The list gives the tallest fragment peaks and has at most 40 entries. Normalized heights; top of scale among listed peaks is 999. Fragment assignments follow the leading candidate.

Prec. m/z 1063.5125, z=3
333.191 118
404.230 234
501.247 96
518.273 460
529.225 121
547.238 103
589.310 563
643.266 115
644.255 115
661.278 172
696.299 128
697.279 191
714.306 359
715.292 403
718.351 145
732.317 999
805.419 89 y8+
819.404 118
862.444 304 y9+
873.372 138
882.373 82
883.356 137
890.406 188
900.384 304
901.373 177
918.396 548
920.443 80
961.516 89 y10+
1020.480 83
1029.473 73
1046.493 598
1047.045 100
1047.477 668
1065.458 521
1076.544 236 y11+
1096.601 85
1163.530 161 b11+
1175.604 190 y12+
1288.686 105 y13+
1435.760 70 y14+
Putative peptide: TEEGGTNKFQAPSGDAYFLVDVGAVQTAGMK, probability 0.90
PTMs: none
Formula: C139H214N36O48S
Calculated monoisotopic mass: 3187.5132 Da
Matched intensity: 13%
Cleavages seen: 8 of 30
Protein match: Lipoprotein (MXAN_4387, Q1D463)
Taxon: Myxococcus xanthus
Observed mass: 3187.516 Da

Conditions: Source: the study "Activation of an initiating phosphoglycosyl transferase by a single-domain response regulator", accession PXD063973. organism=Myxococcus xanthus DK 1622. Sample details: strain: DK1622 background; material: cells. Protein cleavage by trypsin. The spectra come from Orbitrap Exploris 480, and fragmentation was by HCD.